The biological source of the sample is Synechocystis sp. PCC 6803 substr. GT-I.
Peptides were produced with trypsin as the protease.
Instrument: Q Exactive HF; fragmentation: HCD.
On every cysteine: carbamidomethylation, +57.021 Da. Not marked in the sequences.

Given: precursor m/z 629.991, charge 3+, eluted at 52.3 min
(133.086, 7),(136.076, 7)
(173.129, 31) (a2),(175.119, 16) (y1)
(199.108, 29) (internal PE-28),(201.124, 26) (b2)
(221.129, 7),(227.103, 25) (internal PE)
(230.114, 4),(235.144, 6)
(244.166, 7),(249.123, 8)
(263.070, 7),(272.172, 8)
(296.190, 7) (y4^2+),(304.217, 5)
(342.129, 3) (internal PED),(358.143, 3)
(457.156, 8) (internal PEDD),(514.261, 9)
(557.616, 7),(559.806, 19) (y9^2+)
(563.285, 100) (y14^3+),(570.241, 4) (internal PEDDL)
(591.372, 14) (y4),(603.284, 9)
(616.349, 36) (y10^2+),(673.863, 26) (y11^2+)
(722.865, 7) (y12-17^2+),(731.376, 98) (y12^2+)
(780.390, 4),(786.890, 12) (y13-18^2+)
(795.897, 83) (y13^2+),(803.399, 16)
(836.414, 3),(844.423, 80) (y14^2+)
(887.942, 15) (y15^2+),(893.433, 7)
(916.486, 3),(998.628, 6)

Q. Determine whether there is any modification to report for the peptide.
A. No, nothing to report.

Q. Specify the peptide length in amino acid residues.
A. 16 amino acid residues.

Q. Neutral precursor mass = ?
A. The expression (m/z − 1.00728) × 3 evaluates to 1886.951 Da.

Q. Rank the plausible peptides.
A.
1) LSPEDDLANNLDIFRR (99%)